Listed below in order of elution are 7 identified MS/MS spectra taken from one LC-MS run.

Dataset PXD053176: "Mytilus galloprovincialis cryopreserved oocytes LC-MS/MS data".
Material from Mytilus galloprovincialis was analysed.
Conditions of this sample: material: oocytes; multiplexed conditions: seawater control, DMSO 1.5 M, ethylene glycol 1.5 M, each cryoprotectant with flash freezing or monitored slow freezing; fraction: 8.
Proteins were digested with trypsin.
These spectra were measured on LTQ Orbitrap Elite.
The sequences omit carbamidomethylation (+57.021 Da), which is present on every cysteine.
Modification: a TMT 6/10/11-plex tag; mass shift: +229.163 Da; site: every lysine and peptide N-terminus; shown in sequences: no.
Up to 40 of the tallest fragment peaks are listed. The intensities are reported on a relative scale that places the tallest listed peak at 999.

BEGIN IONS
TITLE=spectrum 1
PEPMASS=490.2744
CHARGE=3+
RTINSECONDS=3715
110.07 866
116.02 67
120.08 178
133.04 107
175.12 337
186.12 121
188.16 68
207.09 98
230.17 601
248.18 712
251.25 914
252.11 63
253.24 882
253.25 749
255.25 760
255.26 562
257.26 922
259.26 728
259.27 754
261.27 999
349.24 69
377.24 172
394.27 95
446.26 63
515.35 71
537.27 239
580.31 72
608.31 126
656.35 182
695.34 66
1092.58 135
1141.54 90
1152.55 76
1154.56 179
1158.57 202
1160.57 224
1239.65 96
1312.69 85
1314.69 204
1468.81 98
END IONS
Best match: FCASNQKR [very likely]
Taxon: Mytilus galloprovincialis; Precursor neutral mass: 1467.801 Da; Order not shown by the fragments: N5-K7
Fragment assignments: 175.12 = y1 +R; 1092.58 = y7; 377.24 = b1 +F; 537.27 = b2 +C; 608.31 = b3 +A; 695.34 = b4 +S; 515.35 = y2-NH3; 349.24 = a1; 580.31 = a3; 1468.81 = parent; 120.08 = Imm-F; 133.04 = Imm-C(cam); 230.17 = tag ion

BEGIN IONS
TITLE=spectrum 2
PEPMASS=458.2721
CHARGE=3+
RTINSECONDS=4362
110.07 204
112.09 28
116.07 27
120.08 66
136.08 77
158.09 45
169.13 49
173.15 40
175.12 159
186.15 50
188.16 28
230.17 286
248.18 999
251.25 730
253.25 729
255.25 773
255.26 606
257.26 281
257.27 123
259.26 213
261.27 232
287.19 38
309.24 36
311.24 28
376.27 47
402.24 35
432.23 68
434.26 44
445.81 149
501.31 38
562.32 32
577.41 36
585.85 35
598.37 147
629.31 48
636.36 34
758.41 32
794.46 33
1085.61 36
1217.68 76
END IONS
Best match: GFQGRPVGGIR [very likely]
Taxon: Mytilus galloprovincialis; Precursor neutral mass: 1371.794 Da; Order not shown by the fragments: G4-R5
Fragment assignments: 175.12 = y1 +R; 402.24 = y4 +GGI; 501.31 = y5 +V; 598.37 = y6 +P; 287.19 = b1 +G; 434.26 = b2 +F; 562.32 = b3 +Q; 1085.61 = b9; 158.09 = y1-NH3; 794.46 = y8-NH3; 758.41 = b5-NH3; 112.09 = Imm-R-NH3; 120.08 = Imm-F; 230.17 = tag ion

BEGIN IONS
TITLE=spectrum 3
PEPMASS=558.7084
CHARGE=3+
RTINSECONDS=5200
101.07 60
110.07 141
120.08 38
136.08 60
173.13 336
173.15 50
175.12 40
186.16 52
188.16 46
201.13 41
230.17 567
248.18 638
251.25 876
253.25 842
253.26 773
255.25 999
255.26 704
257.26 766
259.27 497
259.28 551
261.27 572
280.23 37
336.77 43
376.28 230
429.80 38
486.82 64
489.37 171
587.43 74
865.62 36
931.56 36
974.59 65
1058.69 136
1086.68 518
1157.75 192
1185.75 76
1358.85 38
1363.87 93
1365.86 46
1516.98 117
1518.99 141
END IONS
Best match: KLTGGGNVIK [very likely]
Taxon: Mytilus galloprovincialis; Precursor neutral mass: 1673.103 Da; Order not shown by the fragments: T3-G4
Fragment assignments: 376.28 = y1 +K; 489.37 = y2 +I; 974.59 = y8; 587.43 = b1 +K; 429.80 = b4^2 +LTG; 486.82 = b6^2 +GG; 1086.68 = b7 +N; 1185.75 = b8 +V; 1058.69 = a7; 1157.75 = a8; 230.17 = tag ion

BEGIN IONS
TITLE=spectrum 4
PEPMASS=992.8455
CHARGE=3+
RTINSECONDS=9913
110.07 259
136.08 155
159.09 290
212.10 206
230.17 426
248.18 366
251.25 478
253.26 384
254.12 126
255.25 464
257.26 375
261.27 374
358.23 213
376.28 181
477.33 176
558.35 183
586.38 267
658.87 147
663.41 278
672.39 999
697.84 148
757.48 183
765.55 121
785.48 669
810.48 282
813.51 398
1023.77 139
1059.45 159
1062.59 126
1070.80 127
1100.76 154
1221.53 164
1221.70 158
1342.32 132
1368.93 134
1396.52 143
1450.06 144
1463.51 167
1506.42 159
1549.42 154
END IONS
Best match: QSINIPCSYM(ox)SNPAATSVFWTK [very likely]
Taxon: Mytilus galloprovincialis; Precursor neutral mass: 2975.515 Da; Order not shown by the fragments: S2-I3, P6-V18
Fragment assignments: 376.28 = y1 +K; 477.33 = y2 +T; 663.41 = y3 +W; 810.48 = y4 +F; 358.23 = b1 +Q; 558.35 = b3 +SI; 672.39 = b4 +N; 785.48 = b5 +I; 1221.70 = y9-H2O; 757.48 = a5; 136.08 = Imm-Y; 159.09 = Imm-W; 230.17 = tag ion

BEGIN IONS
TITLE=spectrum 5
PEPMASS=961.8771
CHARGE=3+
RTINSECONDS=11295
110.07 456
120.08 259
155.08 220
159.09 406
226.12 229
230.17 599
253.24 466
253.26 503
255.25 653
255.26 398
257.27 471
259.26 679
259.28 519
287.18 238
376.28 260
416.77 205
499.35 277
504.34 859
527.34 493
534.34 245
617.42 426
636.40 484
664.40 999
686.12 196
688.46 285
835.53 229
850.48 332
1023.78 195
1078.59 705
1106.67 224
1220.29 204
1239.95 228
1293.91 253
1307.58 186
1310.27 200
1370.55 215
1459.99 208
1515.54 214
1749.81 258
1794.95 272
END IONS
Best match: SPLHWLDPGAFGTLGVGGGFALGAK [very likely]
Taxon: Mytilus galloprovincialis; Precursor neutral mass: 2882.609 Da; Order not shown by the fragments: S1-L3, L6-D7, P8-G19, G23-A24
Fragment assignments: 376.28 = y1 +K; 504.34 = y3 +GA; 617.42 = y4 +L; 688.46 = y5 +A; 835.53 = y6 +F; 527.34 = b3 +SPL; 664.40 = b4 +H; 850.48 = b5 +W; 1078.59 = b7 +LD; 499.35 = a3; 636.40 = a4; 155.08 = int(PG); 226.12 = int(PGA); 110.07 = Imm-H; 120.08 = Imm-F; 159.09 = Imm-W; 230.17 = tag ion

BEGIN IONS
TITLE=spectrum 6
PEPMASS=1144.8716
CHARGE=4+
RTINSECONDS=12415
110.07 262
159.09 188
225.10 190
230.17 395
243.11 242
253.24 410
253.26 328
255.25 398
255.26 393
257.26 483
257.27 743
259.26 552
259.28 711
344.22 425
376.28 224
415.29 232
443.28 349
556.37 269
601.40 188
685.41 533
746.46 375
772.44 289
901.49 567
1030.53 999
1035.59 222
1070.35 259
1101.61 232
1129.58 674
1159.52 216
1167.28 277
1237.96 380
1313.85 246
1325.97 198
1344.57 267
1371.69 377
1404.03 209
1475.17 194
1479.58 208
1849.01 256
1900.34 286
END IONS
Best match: NVLESEEVNQVGSYVWSHLTNLMETSSPLKQEIK [very likely]
Precursor neutral mass: 4575.457 Da; Order not shown by the fragments: N9-Q10, V11-S27, P28-K30, Q31-I33
Fragment assignments: 376.28 = y1 +K; 746.46 = y4 +QEI; 1313.85 = y7 +PLK; 344.22 = b1 +N; 443.28 = b2 +V; 556.37 = b3 +L; 685.41 = b4 +E; 772.44 = b5 +S; 901.49 = b6 +E; 1030.53 = b7 +E; 1129.58 = b8 +V; 1371.69 = b10 +NQ; 415.29 = a2; 1101.61 = a8; 225.10 = int(SH); 243.11 = int(NQ); 110.07 = Imm-H; 159.09 = Imm-W; 230.17 = tag ion

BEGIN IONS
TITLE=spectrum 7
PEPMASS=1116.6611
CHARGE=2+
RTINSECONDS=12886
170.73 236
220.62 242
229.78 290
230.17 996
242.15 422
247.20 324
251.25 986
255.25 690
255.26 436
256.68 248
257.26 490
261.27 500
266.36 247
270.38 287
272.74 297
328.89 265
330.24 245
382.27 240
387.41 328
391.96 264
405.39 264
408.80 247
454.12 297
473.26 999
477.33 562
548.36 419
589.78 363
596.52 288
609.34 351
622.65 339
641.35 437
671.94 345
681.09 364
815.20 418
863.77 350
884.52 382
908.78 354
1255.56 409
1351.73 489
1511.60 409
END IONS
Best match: QDPAGLASYLLQVVATK [very likely]
Taxon: Mytilus galloprovincialis; Precursor neutral mass: 2231.308 Da; Order not shown by the fragments: Q1-D2, P3-A4, G5-V14, T16-K17
Fragment assignments: 477.33 = y2 +TK; 548.36 = y3 +A; 473.26 = b2 +QD; 641.35 = b4 +PA; 330.24 = a1; 230.17 = tag ion